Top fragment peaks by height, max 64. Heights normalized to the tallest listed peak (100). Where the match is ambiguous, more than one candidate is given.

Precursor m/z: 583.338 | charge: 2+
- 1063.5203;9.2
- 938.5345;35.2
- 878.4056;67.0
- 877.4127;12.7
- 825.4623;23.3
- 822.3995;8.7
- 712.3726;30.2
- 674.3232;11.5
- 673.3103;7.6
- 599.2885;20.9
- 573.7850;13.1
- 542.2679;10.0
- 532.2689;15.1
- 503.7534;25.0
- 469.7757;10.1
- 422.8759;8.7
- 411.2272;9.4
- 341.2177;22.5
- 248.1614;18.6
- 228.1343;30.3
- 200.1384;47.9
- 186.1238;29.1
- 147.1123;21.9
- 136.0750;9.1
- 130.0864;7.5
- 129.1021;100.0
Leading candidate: NILLLGHGGSGK
Conf.: firm, 99%
Other contenders: none found
Modified residues: none
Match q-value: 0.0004
Taxon: Eubacterium maltosivorans
Neutral mass: 1164.661 Da
Peak assignments:
y1-H2O: 129.10
y1-NH3: 130.09
y1: 147.11
y2-H2O: 186.12
a2: 200.14
b2: 228.13
b3: 341.22
y10 2+: 469.78
y6: 542.27
y7: 599.29
y8: 712.37
y9: 825.46
y10: 938.53

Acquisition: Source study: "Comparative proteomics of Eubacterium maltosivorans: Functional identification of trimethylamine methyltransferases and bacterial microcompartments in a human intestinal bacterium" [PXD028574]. The sample was obtained from Eubacterium maltosivorans. Experimental condition: material: cells; medium: basal medium with 2.5 g/L peptone and 2.5 g/L yeast extract; treatment: betaine; dose: 20 mM; time: late exponential phase. Protein cleavage by trypsin. Peptides were fragmented with HCD and the spectra were recorded on Orbitrap Exploris 480.